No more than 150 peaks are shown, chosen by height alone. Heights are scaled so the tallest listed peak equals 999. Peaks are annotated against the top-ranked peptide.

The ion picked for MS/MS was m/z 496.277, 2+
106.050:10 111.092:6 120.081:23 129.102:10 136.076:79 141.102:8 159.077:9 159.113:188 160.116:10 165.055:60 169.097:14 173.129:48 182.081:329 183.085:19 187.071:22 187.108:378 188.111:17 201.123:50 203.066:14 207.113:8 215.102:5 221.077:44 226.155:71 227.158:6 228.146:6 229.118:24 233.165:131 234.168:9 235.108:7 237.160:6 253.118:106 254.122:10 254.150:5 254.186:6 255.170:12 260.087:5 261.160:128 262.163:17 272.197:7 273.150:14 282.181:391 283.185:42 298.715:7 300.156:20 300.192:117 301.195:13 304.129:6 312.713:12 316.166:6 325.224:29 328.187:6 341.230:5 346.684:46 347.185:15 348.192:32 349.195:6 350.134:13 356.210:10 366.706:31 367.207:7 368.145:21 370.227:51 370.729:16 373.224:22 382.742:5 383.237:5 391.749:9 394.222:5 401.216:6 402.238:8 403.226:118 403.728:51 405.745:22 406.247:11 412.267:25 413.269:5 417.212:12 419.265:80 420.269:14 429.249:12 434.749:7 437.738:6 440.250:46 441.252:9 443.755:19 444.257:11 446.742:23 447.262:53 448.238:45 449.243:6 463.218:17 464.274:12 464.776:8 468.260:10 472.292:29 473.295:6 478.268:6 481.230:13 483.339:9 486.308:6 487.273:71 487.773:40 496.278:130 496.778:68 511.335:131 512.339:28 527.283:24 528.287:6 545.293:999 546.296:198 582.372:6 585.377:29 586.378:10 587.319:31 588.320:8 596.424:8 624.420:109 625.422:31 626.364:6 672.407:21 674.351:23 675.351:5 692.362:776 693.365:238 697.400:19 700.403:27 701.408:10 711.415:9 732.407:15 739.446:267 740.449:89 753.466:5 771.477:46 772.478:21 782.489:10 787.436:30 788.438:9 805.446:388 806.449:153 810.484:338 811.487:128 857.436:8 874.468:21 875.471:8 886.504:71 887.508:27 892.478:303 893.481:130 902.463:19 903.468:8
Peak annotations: y1 +S = 106.050 | y2 +D = 221.077 | y4 +KV = 448.238 | y5 +P = 545.293 | y5++ = 273.150 | y6 +F = 692.362 | y6++ = 346.684 | y7 +I = 805.446 | y7++ = 403.226 | y8 +S = 892.478 | y8++ = 446.742 | b2 +VS = 187.108 | b3 +I = 300.192 | b4 +F = 447.262 | b6 +PK = 672.407 | b7 +V = 771.477 | b8 +D = 886.504 | b8++ = 443.755 | y2-H2O = 203.066 | y5-H2O = 527.283 | y6-H2O = 674.351 | y7-H2O = 787.436 | y7-H2O++ = 394.222 | y8-H2O = 874.468 | y8-H2O++ = 437.738 | b2-H2O = 169.097 | b3-H2O = 282.181 | b4-H2O = 429.249 | b7-H2O = 753.466 | b8-H2O++ = 434.749 | a2 = 159.113 | a3 = 272.197 | a4 = 419.265 | precursor-H2O++ = 487.273 | precursor++ = 496.278 | internal-SI-CO = 173.129 | internal-SI = 201.123 | internal-VD = 215.102 | internal-PK = 226.155 | internal-IF-CO = 233.165 | internal-IF = 261.160 | internal-PKV = 325.224 | internal-SIF = 348.192 | internal-FPK = 373.224 | internal-PKVD = 440.250 | internal-FPKV = 472.292 | internal-IFPK = 486.308 | imm. F = 120.081 | a2 isotope = 160.116 | b2 isotope = 188.111 | internal-PK isotope = 227.158 | internal-IF-CO isotope = 234.168 | internal-IF isotope = 262.163 | b3-H2O isotope = 283.185 | b3 isotope = 301.195 | y6++ isotope = 347.185 | internal-SIF isotope = 349.195 | y7++ isotope = 403.728 | a4 isotope = 420.269 | internal-PKVD isotope = 441.252 | b8++ isotope = 444.257 | y4 isotope = 449.243 | internal-FPKV isotope = 473.295 | precursor-H2O++ isotope = 487.773 | precursor++ isotope = 496.778 | y5-H2O isotope = 528.287 | y5 isotope = 546.296 | y6-H2O isotope = 675.351 | y6 isotope = 693.365 | b7 isotope = 772.478 | y7-H2O isotope = 788.438 | y7 isotope = 806.449 | y8-H2O isotope = 875.471 | b8 isotope = 887.508 | y8 isotope = 893.481
Match: VSIFPKVDS
Estimated confidence: 0.99
Modified residues: none
Calculated monoisotopic mass: 990.5386 Da
Neutral mass: 990.539 Da
Residues whose order the peaks leave open: none

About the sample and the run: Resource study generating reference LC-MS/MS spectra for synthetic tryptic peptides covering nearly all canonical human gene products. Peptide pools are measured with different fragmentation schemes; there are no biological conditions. Recorded for this sample: run type: standard. Fragmentation used: HCD. Sample: chemically synthesised peptides.